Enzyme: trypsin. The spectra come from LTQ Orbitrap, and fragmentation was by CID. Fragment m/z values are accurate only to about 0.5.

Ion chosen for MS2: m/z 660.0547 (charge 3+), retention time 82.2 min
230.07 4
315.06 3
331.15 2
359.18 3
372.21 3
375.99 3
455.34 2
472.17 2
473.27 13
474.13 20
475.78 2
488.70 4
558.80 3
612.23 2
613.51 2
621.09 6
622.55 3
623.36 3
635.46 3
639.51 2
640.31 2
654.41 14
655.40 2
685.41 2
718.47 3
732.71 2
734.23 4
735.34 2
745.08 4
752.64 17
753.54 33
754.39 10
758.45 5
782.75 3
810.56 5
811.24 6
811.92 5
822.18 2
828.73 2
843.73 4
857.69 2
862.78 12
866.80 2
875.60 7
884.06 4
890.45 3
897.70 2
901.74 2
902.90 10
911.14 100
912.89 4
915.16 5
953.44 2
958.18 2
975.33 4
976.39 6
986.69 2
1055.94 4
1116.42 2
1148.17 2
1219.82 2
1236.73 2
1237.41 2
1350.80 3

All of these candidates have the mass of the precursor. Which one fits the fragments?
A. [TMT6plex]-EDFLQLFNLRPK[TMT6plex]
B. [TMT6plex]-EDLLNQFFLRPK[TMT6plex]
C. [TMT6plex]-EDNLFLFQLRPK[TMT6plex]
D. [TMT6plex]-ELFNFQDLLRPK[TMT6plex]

A fits best. Matched ions (b and y): 17 for A, 11 for B, 11 for C and 10 for D.

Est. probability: 0.99
Assigned peaks: y2 at 473.27; y3++ at 315.06; y7++ at 558.80; y10++ at 752.64; y11++ at 810.56; b2 at 474.13; b3 at 621.09; b4 at 734.23; b6 at 975.33; b10++ at 753.54; y3-NH3 at 612.23; a1 at 331.15; b4 iso1 at 735.34